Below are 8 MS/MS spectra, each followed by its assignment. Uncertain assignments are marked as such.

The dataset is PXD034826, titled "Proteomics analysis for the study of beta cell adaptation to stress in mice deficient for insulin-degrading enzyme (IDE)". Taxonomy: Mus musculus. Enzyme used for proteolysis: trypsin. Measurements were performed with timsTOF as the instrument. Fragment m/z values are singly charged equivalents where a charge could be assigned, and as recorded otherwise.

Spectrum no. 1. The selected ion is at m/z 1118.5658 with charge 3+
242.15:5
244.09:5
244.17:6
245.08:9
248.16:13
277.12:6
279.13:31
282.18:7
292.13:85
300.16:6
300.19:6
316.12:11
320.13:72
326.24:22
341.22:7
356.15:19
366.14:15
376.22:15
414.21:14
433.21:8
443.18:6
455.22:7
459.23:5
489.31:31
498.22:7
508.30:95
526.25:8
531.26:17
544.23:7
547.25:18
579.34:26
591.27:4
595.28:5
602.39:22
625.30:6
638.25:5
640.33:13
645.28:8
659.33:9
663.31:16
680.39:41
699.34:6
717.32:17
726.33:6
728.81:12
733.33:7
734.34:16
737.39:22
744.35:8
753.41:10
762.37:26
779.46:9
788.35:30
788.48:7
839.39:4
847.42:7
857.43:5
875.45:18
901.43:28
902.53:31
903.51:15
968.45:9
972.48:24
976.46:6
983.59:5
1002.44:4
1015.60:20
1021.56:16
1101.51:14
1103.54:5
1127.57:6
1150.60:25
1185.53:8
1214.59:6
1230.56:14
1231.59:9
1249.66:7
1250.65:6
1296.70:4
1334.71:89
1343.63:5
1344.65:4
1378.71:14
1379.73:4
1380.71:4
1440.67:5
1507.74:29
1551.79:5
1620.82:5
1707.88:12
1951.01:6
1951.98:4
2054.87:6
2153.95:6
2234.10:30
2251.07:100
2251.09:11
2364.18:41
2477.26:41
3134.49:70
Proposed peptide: ADEFSLVIILPTEDTSIEEVENQVTAPHVR selected as M+2
Confidence: fairly high, 90%
Matched intensity: 30%
Fragment assignments: 282.18 is internal SLV-H2O, 300.19 is internal SLV, 316.12 is b3, 326.24 is internal LVI, 443.18 is internal PTED, 508.30 is y4, 544.23 is internal PTEDT, 579.34 is y5, 645.28 is b6-H2O, 663.31 is b6, 680.39 is y6, 744.35 is b7-H2O, 762.37 is b7, 779.46 is y7, 875.45 is b8, 1021.56 is y9, 1150.60 is y10, 1249.66 is y11, 1378.71 is y12, 1507.74 is y13, 1707.88 is y15, 2251.09 is y20, 2364.18 is y21, 2477.26 is y22

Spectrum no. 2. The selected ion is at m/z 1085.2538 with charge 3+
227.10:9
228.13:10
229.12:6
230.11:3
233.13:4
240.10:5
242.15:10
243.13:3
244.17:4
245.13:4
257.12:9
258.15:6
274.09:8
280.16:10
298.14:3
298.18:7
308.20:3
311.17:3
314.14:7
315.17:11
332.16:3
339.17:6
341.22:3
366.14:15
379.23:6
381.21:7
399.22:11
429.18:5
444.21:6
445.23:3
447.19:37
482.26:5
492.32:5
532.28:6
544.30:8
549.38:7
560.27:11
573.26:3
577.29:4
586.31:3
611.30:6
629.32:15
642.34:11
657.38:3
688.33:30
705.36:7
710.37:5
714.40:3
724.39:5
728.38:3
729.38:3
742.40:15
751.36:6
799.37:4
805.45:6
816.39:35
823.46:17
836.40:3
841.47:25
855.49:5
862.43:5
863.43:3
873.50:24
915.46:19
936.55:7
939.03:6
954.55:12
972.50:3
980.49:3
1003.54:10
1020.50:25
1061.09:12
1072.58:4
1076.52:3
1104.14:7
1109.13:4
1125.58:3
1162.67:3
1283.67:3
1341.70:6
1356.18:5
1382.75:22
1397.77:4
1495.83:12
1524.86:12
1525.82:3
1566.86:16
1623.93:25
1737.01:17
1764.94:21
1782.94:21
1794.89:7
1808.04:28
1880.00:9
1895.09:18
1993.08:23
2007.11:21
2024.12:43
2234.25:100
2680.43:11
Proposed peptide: KLPPLPSLTSQPHQVLASEPIPFSDLQQVS
Confidence: fairly high, 90%
Matched intensity: 44%
Fragment assignments: 280.16 is internal LPS-H2O, 298.18 is internal LPS, 308.20 is internal LPP, 314.14 is internal SEP, 315.17 is y3-H2O, 332.16 is internal PFS, 341.22 is internal QVL, 399.22 is internal PSLT, 444.21 is y4-NH3, 447.19 is internal PFSD, 549.38 is b5, 560.27 is internal PFSDL, 688.33 is internal PFSDLQ, 939.03 is b18-H2O²⁺, 1020.50 is y9, 1061.09 is b20²⁺, 1109.13 is b21-NH3²⁺, 1524.86 is b14, 1623.93 is b15, 1737.01 is b16, 1808.04 is b17, 1895.09 is b18, 2007.11 is b19-NH3, 2024.12 is b19, 2234.25 is b21, 2680.43 is b25

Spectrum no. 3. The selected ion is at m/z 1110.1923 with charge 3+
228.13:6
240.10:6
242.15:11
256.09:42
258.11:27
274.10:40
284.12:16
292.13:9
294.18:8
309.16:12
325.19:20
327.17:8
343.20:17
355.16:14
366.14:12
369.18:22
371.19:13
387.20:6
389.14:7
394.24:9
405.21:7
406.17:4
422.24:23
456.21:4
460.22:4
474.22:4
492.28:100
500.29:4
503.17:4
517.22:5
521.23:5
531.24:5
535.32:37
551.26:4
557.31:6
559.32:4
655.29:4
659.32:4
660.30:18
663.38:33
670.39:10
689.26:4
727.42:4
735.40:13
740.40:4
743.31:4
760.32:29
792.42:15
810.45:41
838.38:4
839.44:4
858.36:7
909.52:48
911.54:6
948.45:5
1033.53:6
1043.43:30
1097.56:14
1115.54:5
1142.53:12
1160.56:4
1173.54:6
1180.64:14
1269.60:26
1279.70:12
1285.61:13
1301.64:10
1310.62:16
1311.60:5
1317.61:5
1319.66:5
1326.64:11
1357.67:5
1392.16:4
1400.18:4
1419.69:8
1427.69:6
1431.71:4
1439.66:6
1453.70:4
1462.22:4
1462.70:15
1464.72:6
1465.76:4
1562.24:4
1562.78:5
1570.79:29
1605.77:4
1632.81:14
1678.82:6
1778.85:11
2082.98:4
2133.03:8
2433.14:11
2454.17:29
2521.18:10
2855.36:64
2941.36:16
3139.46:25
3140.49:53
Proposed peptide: DASLSGFLPSFQHFATQAIHVGQEPEQWNS
Confidence: fairly high, 90%
Matched intensity: 27%
Fragment assignments: 256.09 is b3-H2O, 274.10 is b3, 292.13 is internal SGF, 355.16 is internal QEP, 369.18 is b4-H2O, 389.14 is y3-NH3, 405.21 is internal LSGF, 406.17 is y3, 456.21 is b5-H2O, 460.22 is internal PSFQ, 474.22 is b5, 531.24 is b6, 660.30 is b7-H2O, 743.31 is y6-NH3, 760.32 is y6, 1173.54 is y10, 1269.60 is y22²⁺, 1317.61 is y23-NH3²⁺, 1419.69 is y25-NH3²⁺, 1453.70 is b27-NH3²⁺, 1462.22 is b27²⁺, 1462.70 is y26-H2O²⁺, 1562.78 is y28-H2O²⁺, 1605.77 is b15, 2521.18 is y22-NH3, 2855.36 is y25

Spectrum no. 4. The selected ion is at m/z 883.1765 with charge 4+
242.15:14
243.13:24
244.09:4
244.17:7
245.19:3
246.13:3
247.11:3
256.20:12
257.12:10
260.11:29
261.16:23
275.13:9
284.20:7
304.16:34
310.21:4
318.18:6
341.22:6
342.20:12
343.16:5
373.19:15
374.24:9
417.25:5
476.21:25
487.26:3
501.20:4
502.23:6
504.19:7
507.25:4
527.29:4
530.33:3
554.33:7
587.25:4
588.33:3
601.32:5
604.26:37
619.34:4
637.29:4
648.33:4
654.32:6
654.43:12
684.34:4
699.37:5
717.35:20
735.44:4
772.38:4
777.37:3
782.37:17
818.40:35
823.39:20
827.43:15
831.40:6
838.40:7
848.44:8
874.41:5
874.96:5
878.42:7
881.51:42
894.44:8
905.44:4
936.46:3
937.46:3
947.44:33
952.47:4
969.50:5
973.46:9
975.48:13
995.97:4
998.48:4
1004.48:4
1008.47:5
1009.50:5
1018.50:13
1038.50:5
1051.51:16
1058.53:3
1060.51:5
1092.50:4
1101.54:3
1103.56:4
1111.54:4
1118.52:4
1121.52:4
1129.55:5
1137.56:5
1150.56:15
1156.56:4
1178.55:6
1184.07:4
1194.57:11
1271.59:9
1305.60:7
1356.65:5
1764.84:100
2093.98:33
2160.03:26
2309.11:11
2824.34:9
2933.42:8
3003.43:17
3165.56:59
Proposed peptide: C(+57.02)VLEVISD(+57.02)SLSKPSPMPVSPEC(+57.02)LETLQGDER
Confidence: very low, 30%
Fragment assignments: 260.11 is b2, 304.16 is y2, 342.20 is internal VLE, 373.19 is b3, 476.21 is y4, 502.23 is b4, 587.25 is y5-NH3, 604.26 is y5, 717.35 is y6, 818.40 is y7, 947.44 is y8, 973.46 is b8, 1060.51 is b9, 1356.65 is b24²⁺

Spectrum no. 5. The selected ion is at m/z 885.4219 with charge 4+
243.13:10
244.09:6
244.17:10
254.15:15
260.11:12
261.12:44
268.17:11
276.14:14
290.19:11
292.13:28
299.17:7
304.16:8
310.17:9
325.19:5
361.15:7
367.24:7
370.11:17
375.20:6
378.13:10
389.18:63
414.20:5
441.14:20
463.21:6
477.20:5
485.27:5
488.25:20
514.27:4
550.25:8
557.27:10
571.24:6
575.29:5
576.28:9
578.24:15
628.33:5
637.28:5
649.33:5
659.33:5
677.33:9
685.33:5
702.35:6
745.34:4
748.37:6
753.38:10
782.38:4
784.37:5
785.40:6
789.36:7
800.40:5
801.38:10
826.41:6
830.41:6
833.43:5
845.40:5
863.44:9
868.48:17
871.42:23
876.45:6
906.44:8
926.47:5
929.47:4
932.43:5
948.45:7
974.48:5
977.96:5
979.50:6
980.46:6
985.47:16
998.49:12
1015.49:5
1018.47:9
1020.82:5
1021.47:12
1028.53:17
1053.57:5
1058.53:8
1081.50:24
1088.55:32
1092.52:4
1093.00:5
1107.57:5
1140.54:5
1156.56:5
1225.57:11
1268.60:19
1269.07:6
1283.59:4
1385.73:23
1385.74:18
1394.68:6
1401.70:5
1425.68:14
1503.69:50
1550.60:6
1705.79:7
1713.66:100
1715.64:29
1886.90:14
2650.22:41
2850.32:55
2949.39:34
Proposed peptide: none found

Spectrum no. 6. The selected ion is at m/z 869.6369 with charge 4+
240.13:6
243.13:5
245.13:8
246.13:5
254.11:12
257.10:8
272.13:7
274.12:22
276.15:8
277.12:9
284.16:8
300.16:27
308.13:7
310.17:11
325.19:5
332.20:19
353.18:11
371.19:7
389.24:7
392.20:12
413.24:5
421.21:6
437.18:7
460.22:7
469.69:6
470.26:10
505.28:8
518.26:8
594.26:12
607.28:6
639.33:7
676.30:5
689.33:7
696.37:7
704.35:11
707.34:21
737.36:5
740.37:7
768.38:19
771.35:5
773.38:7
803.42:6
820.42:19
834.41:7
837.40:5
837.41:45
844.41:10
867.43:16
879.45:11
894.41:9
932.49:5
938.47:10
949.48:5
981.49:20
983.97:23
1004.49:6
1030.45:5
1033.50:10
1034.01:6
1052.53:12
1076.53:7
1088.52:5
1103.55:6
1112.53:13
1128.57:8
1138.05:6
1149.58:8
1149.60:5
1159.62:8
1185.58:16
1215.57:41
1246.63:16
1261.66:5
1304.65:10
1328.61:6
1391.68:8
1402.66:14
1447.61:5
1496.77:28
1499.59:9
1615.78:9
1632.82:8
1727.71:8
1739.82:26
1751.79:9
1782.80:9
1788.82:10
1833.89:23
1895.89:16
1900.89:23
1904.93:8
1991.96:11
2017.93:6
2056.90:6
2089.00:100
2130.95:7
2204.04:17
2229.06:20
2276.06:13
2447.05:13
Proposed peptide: SPSVVISDDEPGYDLDLFC(+57.02)IPNHYAEDLEK and a potassium ion in place of a proton (+37.956 Da), position not fixed by the fragments
Confidence: low, 40%
Fragment assignments: 254.11 is b3-H2O, 272.13 is b3, 276.15 is y2, 353.18 is b4-H2O, 371.19 is b4, 389.24 is y3, 470.26 is b5, 704.35 is y6, 771.35 is y19³⁺, 1215.57 is y10, 1499.59 is b14, 1727.71 is b16

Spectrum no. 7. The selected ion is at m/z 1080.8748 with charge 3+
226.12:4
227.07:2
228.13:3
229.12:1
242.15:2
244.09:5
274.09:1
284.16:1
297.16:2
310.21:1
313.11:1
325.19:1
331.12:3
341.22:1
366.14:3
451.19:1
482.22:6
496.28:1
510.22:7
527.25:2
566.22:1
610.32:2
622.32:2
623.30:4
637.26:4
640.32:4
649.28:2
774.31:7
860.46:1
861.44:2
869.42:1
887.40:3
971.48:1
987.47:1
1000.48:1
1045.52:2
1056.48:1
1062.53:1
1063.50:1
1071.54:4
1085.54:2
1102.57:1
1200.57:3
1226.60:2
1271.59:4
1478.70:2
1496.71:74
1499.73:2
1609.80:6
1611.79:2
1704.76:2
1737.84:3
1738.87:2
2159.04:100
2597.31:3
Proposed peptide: QDSPVIFEASVDLVQIPQAEALLHADC(+57.02)SGK selected as M+3
Confidence: fairly high, 95%
Other possibilities: QDSPVIFEASVDLVQ(+0.98)IPQAEALLHADC(+57.02)SGK selected as M+2, very low, 5%
Deamidation and a 13C precursor both add about 1 Da.
Matched intensity: 55%
Fragment assignments for the leading candidate: 226.12 is internal PQ, 227.07 is b2-NH3, 228.13 is internal VQ, 229.12 is internal DL, 242.15 is internal QI, 244.09 is b2, 284.16 is internal SPV, 297.16 is internal PQA, 310.21 is internal PVI, 313.11 is b3-H2O, 331.12 is b3, 341.22 is internal LVQ, 451.19 is y4, 510.22 is b5-NH3, 527.25 is b5, 566.22 is y5, 610.32 is internal PQAEAL, 622.32 is b6-H2O, 623.30 is b6-NH3, 637.26 is y6, 640.32 is b6, 774.31 is y7, 887.40 is y8, 987.47 is b9, 1000.48 is y9, 1056.48 is b10-H2O, 1071.54 is y10, 1200.57 is y11, 1271.59 is y12, 1478.70 is y14-H2O, 1496.71 is y14, 1609.80 is y15, 1611.79 is b15-NH3, 1737.84 is y16

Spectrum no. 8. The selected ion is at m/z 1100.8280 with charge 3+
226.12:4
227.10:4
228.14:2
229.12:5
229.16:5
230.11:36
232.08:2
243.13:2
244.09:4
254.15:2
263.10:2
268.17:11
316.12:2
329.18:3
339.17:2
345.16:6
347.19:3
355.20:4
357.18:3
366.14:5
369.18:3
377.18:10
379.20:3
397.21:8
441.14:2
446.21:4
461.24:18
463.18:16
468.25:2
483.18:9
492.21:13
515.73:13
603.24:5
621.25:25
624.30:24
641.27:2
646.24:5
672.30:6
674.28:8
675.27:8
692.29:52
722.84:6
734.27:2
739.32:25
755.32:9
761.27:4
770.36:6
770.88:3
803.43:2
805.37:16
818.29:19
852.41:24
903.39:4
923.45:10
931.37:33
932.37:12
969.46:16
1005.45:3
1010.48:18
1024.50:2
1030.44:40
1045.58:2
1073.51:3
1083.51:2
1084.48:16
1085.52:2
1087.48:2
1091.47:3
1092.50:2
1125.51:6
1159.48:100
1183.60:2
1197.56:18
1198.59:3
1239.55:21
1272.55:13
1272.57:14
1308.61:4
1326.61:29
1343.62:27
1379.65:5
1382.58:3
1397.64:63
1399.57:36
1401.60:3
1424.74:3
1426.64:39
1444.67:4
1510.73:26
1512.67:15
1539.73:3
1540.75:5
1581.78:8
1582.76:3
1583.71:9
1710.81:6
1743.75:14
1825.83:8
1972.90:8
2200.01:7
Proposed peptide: C(+57.02)H(+57.02)QYDGLVELATIC(+57.02)ALC(+57.02)NDSALDYNEAK
Confidence: low, 40%
Other possibilities: (+57.02)-C(+57.02)HQYDGLVELATIC(+57.02)ALC(+57.02)NDSALDYNEAK, very low, 30%
The peaks do not settle the modification site.
Fragment assignments for the leading candidate: 229.12 is internal VE, 232.08 is internal C(+57.02)A, 243.13 is internal EL, 244.09 is internal NE, 329.18 is y3-H2O, 345.16 is internal IC(+57.02)A, 347.19 is y3, 446.21 is internal ATIC(+57.02), 461.24 is y4, 483.18 is b3, 515.73 is b8²⁺, 624.30 is y5, 646.24 is b4, 672.30 is b11²⁺, 722.84 is b12²⁺, 739.32 is y6, 761.27 is b5, 770.36 is b13-H2O²⁺, 818.29 is b6, 852.41 is y7, 923.45 is y8, 931.37 is b7, 1010.48 is y9, 1030.44 is b8, 1125.51 is y10, 1159.48 is b9, 1239.55 is y11, 1272.57 is b10, 1343.62 is b11, 1382.58 is y12-NH3, 1399.57 is y12, 1426.64 is b12-H2O, 1444.67 is b12, 1512.67 is y13, 1539.73 is b13-H2O, 1583.71 is y14, 1743.75 is y15